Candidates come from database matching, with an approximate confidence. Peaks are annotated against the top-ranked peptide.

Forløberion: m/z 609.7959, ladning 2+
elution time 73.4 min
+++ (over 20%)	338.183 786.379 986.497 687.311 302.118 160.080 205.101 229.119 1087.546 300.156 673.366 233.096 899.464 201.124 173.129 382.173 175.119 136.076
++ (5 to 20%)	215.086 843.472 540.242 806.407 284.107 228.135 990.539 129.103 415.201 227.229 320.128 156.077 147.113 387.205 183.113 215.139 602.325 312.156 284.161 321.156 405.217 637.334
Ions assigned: [(175.119, "y1"), (338.183, "y2"), (540.242, "y4"), (687.311, "y5"), (786.379, "y6"), (899.464, "y7"), (986.497, "y8"), (1087.546, "y9"), (233.096, "b2"), (320.128, "b3"), (321.156, "y2-NH3"), (215.086, "b2-H2O"), (302.118, "b3-H2O"), (415.201, "b4-H2O"), (205.101, "a2"), (173.129, "SI-CO internal"), (183.113, "SI-H2O internal"), (201.124, "SI internal"), (136.076, "imm(Y)")]
Matches:
* MTSIVFSDYR: 0.99
Modified residues: none
Molecular formula: C54H83N13O17S
Monoisotopic mass: 1217.5751 Da
Mass error: +1.8 ppm
Explained intensity: 67%
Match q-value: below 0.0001
Protein: Golgi apparatus protein 1 (glg1b, Q0P419)
Taxon: Danio rerio
Order not shown by the fragments: S7-D8

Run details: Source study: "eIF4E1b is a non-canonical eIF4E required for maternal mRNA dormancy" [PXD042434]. The sample was taken from Danio rerio. Cleaved with trypsin. Peptides were fragmented with HCD.